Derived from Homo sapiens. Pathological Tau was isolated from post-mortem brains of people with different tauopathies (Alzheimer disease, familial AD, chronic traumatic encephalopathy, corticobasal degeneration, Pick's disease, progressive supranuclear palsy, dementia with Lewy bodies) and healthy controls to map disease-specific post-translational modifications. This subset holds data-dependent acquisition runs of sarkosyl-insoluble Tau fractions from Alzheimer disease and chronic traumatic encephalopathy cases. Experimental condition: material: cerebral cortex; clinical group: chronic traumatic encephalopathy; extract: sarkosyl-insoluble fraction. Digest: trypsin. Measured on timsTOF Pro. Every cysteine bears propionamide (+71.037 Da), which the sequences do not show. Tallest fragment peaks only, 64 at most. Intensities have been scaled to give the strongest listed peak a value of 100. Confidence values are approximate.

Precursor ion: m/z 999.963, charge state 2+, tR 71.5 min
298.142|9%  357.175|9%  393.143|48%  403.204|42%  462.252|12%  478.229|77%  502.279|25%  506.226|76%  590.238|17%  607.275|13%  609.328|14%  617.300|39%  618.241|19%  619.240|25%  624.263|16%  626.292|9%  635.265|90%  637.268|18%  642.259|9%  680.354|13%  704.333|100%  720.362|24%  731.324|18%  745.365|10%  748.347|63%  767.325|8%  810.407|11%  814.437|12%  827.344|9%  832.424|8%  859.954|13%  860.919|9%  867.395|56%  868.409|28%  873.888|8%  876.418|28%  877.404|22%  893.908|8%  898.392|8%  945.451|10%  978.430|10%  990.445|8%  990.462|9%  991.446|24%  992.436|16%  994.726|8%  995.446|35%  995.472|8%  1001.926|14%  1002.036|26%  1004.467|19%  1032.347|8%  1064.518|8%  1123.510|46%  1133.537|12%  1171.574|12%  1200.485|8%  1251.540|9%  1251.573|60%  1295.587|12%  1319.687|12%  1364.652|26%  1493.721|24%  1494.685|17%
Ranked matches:
1. YDNIEIQQQYSDVNNR 99%
PTMs: none; Elemental formula: C84H127N25O32; Calculated monoisotopic mass: 1997.9079 Da; Protein match: Spectrin beta chain, non-erythrocytic 1 (SPTBN1, Q01082); Location: 9-24; Precursor neutral mass: 1997.911 Da; Specificity: one end was not made by the enzyme
Explained peaks: 403.204 (y3), 502.279 (y4), 617.300 (y5), 704.333 (y6), 867.395 (y7), 995.446 (y8), 1123.510 (y9), 1251.573 (y10), 626.292 (y10++), 1364.652 (y11), 1493.721 (y12), 860.919 (y14++), 393.143 (b3), 506.226 (b4), 635.265 (b5), 748.347 (b6), 876.418 (b7), 1004.467 (b8), 1295.587 (b10), 978.430 (y8-NH3), 618.241 (b5-NH3), 731.324 (b6-NH3), 478.229 (a4), 607.275 (a5), 991.446 (precursor-NH3++), 357.175 (int(NIE))